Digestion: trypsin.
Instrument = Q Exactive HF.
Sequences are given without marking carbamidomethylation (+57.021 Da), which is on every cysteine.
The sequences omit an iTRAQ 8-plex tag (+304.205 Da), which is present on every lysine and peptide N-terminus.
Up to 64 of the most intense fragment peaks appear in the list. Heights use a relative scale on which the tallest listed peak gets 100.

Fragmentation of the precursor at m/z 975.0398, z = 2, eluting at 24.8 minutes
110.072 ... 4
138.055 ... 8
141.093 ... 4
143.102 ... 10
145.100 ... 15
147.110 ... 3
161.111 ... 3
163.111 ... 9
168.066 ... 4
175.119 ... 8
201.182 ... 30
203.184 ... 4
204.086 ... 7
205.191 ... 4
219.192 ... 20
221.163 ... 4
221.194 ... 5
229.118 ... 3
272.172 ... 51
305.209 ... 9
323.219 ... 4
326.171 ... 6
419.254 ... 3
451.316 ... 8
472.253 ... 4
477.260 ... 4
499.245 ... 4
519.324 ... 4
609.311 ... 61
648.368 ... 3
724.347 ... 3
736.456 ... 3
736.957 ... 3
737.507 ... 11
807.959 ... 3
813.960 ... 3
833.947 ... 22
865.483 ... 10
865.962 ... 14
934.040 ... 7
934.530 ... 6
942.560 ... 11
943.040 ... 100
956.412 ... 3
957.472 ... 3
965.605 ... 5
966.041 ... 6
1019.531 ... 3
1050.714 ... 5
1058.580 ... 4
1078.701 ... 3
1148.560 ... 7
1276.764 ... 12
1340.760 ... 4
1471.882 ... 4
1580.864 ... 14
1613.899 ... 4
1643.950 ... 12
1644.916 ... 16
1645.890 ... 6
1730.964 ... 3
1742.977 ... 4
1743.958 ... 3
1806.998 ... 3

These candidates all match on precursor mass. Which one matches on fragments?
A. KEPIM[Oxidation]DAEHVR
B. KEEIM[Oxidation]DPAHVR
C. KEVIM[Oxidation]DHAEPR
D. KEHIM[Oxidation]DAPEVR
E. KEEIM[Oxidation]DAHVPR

The answer is C. Per candidate, the matched b and y ions number 2 for A, 2 for B, 9 for C, 2 for D and 3 for E.

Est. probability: 0.99
Peaks accounted for: 110.072 immonium H; 175.119 y1; 272.172 y2; 472.253 y4; 609.311 y5; 724.347 y6; 737.507 b1; 943.040 parent-CH4SO(2+); 965.605 b3; 966.041 parent-H2O(2+); 1019.531 y9-CH4SO; 1050.714 a4; 1078.701 b4; 1276.764 b6-CH4SO; 1340.760 b6